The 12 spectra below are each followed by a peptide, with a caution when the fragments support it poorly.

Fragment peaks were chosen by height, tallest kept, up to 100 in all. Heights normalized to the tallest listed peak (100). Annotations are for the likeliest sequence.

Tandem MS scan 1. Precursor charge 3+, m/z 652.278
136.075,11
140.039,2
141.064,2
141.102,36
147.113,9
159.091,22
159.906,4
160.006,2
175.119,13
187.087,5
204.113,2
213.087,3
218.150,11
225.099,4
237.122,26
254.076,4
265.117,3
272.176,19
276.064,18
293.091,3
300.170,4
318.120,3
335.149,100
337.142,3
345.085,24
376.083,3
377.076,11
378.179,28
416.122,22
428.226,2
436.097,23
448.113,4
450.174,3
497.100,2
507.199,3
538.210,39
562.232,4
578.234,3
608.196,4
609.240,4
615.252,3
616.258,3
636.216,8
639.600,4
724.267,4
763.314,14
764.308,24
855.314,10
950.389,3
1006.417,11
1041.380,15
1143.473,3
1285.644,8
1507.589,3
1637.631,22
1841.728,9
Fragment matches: y1 (175.119), y2 (335.149), y3 (450.174), y4 (578.234), y6 (763.314), y9 (1143.473), y14 (1841.728), b2 (300.170), b3 (428.226), y2-NH3 (318.120), y13-H2O (1637.631), b10-H2O 2+ (616.258), a2 (272.176), internal HS (225.099), internal N[Deamidated]C[Carbamidomethyl] (276.064), imm. W (159.091)
Peptide matches:
  IWQC[Carbamidomethyl]HSHGWGQQN[Deamidated]C[Carbamidomethyl]R (confidence 99%)

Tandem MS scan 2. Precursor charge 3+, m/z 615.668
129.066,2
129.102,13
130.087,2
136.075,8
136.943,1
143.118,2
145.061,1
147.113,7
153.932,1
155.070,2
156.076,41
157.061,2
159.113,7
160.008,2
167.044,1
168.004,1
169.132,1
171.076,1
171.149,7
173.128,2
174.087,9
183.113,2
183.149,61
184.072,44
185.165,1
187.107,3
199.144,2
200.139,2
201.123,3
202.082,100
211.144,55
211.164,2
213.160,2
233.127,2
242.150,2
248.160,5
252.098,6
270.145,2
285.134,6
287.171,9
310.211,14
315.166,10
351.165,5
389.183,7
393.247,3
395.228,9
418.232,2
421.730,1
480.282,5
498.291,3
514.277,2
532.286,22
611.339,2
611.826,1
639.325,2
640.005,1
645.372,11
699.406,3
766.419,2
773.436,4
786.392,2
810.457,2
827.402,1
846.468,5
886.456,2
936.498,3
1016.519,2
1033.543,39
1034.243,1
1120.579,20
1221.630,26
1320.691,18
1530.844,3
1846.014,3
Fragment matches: y1 (147.113), y2 (248.160), y3 (395.228), y4 (532.286), y5 (645.372), y6 (773.436), y7 (936.498), y8 (1033.543), y9 (1120.579), y10 (1221.630), y11 (1320.691), y13 (1530.844), b1 (145.061), b2 (202.082), b3 (315.166), y1-H2O (129.102), y1-NH3 (130.087), y4-H2O (514.277), y8-NH3 (1016.519), b2-H2O (184.072), a2 (174.087), a3 (287.171), internal VT-CO (173.128), internal VT-H2O (183.113), internal IP-CO (183.149), internal IV-CO (185.165), internal VT (201.123), internal IP (211.144), internal IV (213.160), internal QI (242.150), internal HF (285.134), internal PIV (310.211), internal PYQ (389.183), internal PIVTS (498.291), internal PYQIH (639.325), internal PYQIHF (786.392), imm. Y (136.075)
Peptide matches:
  [Carbamidomethyl]-SGIPIVTSPYQIHFTK (confidence 90%)

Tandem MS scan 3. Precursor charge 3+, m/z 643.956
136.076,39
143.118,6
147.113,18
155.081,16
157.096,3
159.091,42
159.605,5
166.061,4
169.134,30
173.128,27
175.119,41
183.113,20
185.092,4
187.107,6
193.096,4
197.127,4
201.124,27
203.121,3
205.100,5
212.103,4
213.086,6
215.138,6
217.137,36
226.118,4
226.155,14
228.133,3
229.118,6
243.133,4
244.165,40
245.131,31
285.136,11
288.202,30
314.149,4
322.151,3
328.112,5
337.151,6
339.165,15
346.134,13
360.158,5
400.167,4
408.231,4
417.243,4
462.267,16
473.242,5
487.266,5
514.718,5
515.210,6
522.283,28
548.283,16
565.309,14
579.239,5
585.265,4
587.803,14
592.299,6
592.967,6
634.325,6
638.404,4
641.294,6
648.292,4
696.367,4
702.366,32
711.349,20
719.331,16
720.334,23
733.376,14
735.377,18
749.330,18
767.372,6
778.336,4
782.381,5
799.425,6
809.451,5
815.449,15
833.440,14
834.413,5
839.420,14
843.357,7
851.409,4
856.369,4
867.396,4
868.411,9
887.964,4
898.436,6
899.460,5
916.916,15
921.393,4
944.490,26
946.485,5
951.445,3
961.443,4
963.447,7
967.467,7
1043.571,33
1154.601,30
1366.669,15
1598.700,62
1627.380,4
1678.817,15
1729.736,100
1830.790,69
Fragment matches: y1 (175.119), y2 (288.202), y3 (417.243), y4 (548.283), y5 (711.349), y6 (782.381), y13 2+ (749.330), y14 (1598.700), y15 (1729.736), y16 (1830.790), b2 (201.124), y15-H2O 2+ (856.369), b2-H2O (183.113), b3-H2O (314.149), a2 (173.128), imm. Y (136.076)
Peptide matches:
  VTMTTDTSTSTAYMELR with a sodium ion in place of a proton (+21.982 Da); the site is not settled (confidence 90%)

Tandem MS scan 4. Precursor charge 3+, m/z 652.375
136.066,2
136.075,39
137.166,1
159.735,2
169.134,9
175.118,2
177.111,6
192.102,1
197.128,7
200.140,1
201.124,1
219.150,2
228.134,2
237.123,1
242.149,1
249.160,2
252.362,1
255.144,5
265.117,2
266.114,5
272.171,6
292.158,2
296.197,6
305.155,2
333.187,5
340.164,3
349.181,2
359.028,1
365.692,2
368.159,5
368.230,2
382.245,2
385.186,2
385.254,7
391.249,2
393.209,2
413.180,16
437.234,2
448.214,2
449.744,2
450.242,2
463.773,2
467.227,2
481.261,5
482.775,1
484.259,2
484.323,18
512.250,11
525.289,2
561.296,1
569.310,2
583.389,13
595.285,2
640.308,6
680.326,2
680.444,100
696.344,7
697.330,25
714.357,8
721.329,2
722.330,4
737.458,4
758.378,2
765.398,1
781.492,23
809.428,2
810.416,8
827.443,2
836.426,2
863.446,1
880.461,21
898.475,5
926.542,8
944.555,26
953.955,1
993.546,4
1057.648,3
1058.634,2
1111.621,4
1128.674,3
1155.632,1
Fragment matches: y1 (175.118), y2 (272.171), y3 (385.254), y4 (484.323), y5 (583.389), y6 (680.444), y7 (781.492), y7 2+ (391.249), y8 (944.555), y9 (1057.648), y10 (1128.674), b6 (714.357), b7 (827.443), b8 (898.475), y3-NH3 (368.230), y7-H2O 2+ (382.245), y8-H2O (926.542), y8-H2O 2+ (463.773), b2-NH3 (266.114), b3-NH3 (413.180), b4-NH3 (512.250), b5-NH3 (640.308), b6-H2O (696.344), b6-NH3 (697.330), b7-H2O (809.428), b7-NH3 (810.416), b8-H2O (880.461), b9-H2O (993.546), a2 (255.144), internal PV-CO (169.134), internal PV (197.128), internal VQ-CO (200.140), internal VQ (228.134), internal YT-CO (237.123), internal GLA (242.149), internal YT (265.117), internal PVV (296.197), imm. Y (136.075)
Peptide matches:
  [Carbamidomethyl]-QPFVQGLALYTPVVLPR (confidence 30%)
  other (confidence 70%)

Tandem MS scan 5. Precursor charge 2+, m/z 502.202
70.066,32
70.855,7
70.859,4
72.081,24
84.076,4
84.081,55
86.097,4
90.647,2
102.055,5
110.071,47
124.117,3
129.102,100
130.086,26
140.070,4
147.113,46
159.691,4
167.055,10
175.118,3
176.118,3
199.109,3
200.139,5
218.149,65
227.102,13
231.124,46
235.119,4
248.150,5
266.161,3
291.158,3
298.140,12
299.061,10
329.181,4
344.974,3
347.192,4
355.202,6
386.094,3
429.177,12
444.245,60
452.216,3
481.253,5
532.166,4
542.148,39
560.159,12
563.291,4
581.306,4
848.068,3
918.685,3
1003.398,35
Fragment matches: no assignments
Peptide matches: unknown

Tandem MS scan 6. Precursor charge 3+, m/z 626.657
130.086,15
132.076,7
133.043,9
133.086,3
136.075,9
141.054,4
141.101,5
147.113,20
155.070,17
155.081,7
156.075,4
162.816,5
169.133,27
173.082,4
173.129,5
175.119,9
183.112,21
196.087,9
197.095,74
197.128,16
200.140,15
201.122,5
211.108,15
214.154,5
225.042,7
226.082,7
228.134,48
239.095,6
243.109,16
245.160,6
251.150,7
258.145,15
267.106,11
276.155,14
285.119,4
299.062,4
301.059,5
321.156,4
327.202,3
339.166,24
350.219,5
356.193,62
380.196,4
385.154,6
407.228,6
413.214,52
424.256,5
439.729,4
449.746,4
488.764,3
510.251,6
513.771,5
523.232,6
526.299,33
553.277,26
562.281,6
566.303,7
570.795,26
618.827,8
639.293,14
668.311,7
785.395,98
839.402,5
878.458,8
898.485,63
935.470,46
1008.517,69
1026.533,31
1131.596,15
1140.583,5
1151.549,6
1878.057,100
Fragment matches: y1 (175.119), y4 (668.311), y6 (878.458), y6 2+ (439.729), y7 (935.470), y9 (1131.596), y9 2+ (566.303), y3-NH3 (523.232), a1 (133.043)
Peptide matches:
  C[Carbamidomethyl]TATSLIPVGPIQW[Dioxidation]FR (confidence 40%)
  other (confidence 60%)

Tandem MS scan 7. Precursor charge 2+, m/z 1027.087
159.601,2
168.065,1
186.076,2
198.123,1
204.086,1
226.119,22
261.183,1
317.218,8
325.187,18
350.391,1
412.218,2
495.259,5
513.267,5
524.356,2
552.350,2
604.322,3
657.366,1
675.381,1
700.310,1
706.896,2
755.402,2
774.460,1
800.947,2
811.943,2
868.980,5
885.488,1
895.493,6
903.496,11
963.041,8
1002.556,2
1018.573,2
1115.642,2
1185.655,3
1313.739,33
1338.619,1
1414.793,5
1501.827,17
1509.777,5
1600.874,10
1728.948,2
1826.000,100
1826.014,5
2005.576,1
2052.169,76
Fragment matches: y3 (317.218), y6 (675.381), y8 (903.496), y9 (1002.556), y10 (1115.642), y12 (1313.739), y12 2+ (657.366), y13 (1414.793), y14 (1501.827), y15 (1600.874), y15 2+ (800.947), y16 (1728.948), y17 (1826.000), y18 2+ (963.041), b5 (552.350), b16 2+ (868.980), y8-H2O (885.488), a5 (524.356), precursor-NH3 2+ (1018.573), internal PQ-CO (198.123), internal PQ (226.119), internal VPQ (325.187), internal PQVS (412.218), internal PQVST (513.267)
Peptide matches:
  KVPQVSTPTLVEVS[Formyl]RSLGK (confidence 45%)
  KVPQVSTPTLVEVSRS[Formyl]LGK (confidence 45%)

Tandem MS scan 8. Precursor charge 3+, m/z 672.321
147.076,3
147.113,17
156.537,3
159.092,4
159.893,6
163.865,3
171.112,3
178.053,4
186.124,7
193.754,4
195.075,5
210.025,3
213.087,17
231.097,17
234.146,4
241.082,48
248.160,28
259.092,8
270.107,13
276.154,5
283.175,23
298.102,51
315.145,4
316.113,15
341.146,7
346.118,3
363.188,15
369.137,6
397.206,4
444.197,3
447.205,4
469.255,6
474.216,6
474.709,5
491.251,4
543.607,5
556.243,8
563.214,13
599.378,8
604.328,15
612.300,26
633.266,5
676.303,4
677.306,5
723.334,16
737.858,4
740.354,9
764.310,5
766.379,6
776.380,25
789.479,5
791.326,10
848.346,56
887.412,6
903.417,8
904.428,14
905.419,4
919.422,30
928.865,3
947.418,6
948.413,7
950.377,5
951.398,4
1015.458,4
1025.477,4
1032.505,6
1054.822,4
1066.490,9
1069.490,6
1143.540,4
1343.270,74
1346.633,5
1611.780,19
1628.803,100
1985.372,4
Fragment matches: y1 (147.113), y2 (248.160), y3 (363.188), y4 (491.251), y5 (604.328), y7 (776.380), y8 (904.428), y9 (1032.505), y11 (1346.633), y12 2+ (737.858), y13 2+ (766.379), y14 (1628.803), b2 (259.092), b3 (316.113), y4-NH3 (474.216), y8-NH3 (887.412), y9-NH3 (1015.458), y10-NH3 (1143.540), y14-NH3 (1611.780), b2-H2O (241.082), b3-H2O (298.102), b4-H2O (369.137), a2 (231.097), internal GK (186.124), internal PGK (283.175), internal WQ (315.145), internal PGKW (469.255), imm. W (159.092)
Peptide matches:
  EEGAPGKWQQQGDLQDTK (confidence 99%)

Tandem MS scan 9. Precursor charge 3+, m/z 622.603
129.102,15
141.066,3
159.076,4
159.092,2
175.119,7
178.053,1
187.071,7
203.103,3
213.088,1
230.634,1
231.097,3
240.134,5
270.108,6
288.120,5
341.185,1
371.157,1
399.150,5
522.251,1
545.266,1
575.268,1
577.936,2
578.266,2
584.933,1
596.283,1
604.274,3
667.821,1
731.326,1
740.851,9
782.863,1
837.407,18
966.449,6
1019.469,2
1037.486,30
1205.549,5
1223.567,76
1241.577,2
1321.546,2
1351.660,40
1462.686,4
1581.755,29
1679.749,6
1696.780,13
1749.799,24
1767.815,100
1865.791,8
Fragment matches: y1 (175.119), y3 2+ (230.634), y11 (1321.546), y14 (1679.749), b2 (187.071), b3 (288.120), b5 (545.266), b6 (731.326), y8-H3PO4 (837.407), y9-H3PO4 (966.449), y10-H3PO4 (1037.486), y11-H3PO4 (1223.567), y12-H3PO4 (1351.660), y13-H3PO4 2+ (740.851), y14-H3PO4 (1581.755), y15-H3PO4 (1696.780), b3-H2O (270.108), b4-H2O (399.150), a2 (159.076), precursor (1865.791), internal TE-CO (203.103), internal TE-H2O (213.088), internal TE (231.097), imm. W (159.092)
Peptide matches:
  ADTEKWAEGGGHS[Phospho]RER (confidence 95%)

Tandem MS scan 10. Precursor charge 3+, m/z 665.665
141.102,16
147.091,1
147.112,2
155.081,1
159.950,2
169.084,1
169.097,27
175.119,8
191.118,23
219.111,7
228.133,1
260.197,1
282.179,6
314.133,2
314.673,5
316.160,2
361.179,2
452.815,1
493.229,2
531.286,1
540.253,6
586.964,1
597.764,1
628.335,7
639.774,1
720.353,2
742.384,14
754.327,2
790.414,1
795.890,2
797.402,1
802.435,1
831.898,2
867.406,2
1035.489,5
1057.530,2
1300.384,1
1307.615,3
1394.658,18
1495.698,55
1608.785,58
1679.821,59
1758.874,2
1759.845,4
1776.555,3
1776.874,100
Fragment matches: y1 (175.119), y3 (361.179), y5 (531.286), y6 (628.335), y6 2+ (314.673), y7 (742.384), y10 2+ (540.253), y11 2+ (597.764), y12 (1307.615), y13 (1394.658), y14 (1495.698), y15 (1608.785), y16 (1679.821), y17 (1776.874), b2 (219.111), b3 (316.160), y15-H2O 2+ (795.890), y16-NH3 2+ (831.898), y17-H2O (1758.874), y17-NH3 (1759.845), a2 (191.118), internal PA-CO (141.102), internal PG (155.081), internal PA (169.097), internal GLG (228.133), internal PAL (282.179)
Peptide matches:
  AFPALTSLDLSDNPGLGER and a sodium ion in place of a proton (+21.982 Da), position not fixed by the fragments (confidence 90%)

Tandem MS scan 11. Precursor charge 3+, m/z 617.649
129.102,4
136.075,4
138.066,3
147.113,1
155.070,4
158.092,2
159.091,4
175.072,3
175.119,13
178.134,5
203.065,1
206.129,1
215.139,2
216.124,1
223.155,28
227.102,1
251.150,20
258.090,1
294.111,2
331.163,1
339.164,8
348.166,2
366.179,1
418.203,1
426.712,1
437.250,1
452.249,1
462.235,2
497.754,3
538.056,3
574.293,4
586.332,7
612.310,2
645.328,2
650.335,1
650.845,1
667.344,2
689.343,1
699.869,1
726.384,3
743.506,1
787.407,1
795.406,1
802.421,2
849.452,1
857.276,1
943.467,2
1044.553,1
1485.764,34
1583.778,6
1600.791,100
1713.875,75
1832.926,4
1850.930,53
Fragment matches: no assignments
Peptide matches: no reliable match

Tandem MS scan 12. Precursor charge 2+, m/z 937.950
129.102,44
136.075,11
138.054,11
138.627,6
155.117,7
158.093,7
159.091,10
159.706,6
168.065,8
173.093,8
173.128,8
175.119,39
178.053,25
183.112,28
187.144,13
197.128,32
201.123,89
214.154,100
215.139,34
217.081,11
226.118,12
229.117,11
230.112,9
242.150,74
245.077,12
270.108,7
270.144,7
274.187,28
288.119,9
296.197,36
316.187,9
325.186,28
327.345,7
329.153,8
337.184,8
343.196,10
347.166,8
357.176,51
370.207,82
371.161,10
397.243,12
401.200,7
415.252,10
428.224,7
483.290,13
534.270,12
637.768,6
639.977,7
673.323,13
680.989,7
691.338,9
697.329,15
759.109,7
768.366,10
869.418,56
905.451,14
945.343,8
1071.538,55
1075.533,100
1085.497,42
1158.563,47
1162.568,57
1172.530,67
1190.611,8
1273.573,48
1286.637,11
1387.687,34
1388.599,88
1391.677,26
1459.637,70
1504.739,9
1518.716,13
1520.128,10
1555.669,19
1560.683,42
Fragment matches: y1 (175.119), y3 (329.153), y4 (428.224), y7 (673.323), y11 (1071.538), y12 (1158.563), y13 (1286.637), y14 (1387.687), y15 (1518.716), b2 (229.117), b3 (357.176), y1-NH3 (158.093), a2 (201.123)
Peptide matches:
  DIQMTQSPSTLSASVGD[Dehydrated]R (confidence 50%)
  DIQMTQSPS[Dehydrated]TLSASVGDR (confidence 15%)
  DIQMTQSPSTLS[Dehydrated]ASVGDR (confidence 10%)
  DIQMTQSPSTLSAS[Dehydrated]VGDR (confidence 10%)
  other (confidence 15%)

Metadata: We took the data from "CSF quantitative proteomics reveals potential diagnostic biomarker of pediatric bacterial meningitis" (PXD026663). Species of origin: Homo sapiens. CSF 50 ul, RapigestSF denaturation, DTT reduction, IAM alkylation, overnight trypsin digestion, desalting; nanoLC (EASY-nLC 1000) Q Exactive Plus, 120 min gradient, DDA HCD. The peptides result from digestion with trypsin. Multiply charged fragments may be listed at their singly charged m/z, since the data were charge-deconvoluted.